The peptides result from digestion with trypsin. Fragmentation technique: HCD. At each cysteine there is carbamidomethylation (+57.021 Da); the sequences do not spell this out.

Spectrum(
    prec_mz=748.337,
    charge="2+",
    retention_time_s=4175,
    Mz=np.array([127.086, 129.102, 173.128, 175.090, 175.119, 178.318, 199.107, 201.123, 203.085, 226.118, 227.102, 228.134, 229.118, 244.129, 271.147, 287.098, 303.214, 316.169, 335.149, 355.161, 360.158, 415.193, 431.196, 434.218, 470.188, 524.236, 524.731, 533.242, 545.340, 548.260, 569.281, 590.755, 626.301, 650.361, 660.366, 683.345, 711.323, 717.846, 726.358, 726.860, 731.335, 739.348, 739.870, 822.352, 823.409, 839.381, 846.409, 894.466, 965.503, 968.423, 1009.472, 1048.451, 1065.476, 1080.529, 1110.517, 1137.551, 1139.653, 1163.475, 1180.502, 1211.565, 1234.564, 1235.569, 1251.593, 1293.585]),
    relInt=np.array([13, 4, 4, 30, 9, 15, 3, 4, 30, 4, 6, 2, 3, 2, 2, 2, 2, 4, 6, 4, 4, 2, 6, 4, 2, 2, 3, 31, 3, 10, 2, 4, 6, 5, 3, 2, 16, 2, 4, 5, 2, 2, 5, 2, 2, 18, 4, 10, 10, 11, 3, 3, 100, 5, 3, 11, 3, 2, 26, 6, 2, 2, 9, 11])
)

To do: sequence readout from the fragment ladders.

The precursor is at m/z 748.337, its charge is 2+, and its neutral mass is 1494.659 Da.

y ions in order from the C-terminus, measured from water plus a proton (19.018):
y1 175.119: +156.101 = R
y2 335.149: +160.030 = C(+57.02)
y3 434.218: +99.069 = V
y4 548.260: +114.042 = N
y5 711.323: +163.063 = Y
y6 839.381: +128.058 = Q
y7 968.423: +129.042 = E
y8 1065.476: +97.053 = P
y9 1180.502: +115.026 = D
y10 1293.585: +113.083 = L/I
Mass difference, last y ion to MH+: 202.08 = a mass that would fit A + M, or T + T

We read the b series from the N-terminus, starting from a proton (1.007):
b2 203.085: +202.078 = a mass that would fit A + M, or D + S, or T + T
b3 316.169: +113.084 = L/I
b4 431.196: +115.027 = D

From these steps alone: [202.078 Da]LDPEQYNVCR. L stands for leucine or isoleucine, which have the same mass.

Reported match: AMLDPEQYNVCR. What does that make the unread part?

- AM: calculated 202.078, observed 202.078
Calculated mass 1494.660 Da; observed 1494.659 Da.

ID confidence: secure, 99%
Ion assignments: y1 at 175.119 | y2 at 335.149 | y3 at 434.218 | y4 at 548.260 | y5 at 711.323 | y6 at 839.381 | y7 at 968.423 | y8 at 1065.476 | y8++ at 533.242 | y9 at 1180.502 | y9++ at 590.755 | y10 at 1293.585 | b2 at 203.085 | b3 at 316.169 | b4 at 431.196 | y6-NH3 at 822.352 | y8-NH3 at 1048.451 | y8-H2O++ at 524.236 | y8-NH3++ at 524.731 | y9-NH3 at 1163.475 | a2 at 175.090 | internal-PE-CO at 199.107 | internal-LD-CO at 201.123 | internal-PE at 227.102 | internal-LD at 229.118 | internal-PEQ at 355.161 | internal-MLD at 360.158 | internal-DPEQ at 470.188 | internal-PEQYNV at 731.335